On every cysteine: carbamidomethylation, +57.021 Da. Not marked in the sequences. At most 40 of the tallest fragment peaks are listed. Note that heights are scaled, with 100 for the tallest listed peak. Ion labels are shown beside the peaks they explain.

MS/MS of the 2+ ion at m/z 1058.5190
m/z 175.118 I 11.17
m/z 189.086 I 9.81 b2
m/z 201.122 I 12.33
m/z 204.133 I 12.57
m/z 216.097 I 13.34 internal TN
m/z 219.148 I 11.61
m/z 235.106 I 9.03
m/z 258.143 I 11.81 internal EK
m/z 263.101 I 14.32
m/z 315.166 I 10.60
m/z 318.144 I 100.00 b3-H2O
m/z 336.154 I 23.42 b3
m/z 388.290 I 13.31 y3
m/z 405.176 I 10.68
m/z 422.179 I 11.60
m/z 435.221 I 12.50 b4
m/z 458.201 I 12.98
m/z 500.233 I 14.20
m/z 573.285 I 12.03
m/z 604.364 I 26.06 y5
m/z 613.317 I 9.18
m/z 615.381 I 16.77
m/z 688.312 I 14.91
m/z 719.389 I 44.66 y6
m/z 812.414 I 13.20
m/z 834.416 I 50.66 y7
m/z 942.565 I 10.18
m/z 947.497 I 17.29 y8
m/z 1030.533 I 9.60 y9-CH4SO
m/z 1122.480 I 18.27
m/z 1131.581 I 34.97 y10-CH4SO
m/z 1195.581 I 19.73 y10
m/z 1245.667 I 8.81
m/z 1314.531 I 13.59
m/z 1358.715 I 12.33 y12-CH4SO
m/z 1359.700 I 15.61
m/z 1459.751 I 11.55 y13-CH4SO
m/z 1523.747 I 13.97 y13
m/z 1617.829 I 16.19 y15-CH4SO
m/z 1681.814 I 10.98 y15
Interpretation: STFVSATNITM(ox)LN(deam)DSEKIK (high)
Modifications: oxidation on M11 and deamidation on N13; Elemental formula: C90H150N22O34S; Monoisotopic mass: 2115.0406 Da; Precursor mass error: -8.1 ppm; Measured neutral mass: 2115.023 Da

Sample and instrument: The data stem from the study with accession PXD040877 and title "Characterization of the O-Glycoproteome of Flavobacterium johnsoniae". Organism of origin: Flavobacterium johnsoniae UW101. Conditions of this sample: strain: UW101; material: soluble fraction; extract: SDS-PAGE gel bands, trypsin digest. Proteolysis was carried out with trypsin. The instrument used was Orbitrap Fusion Lumos.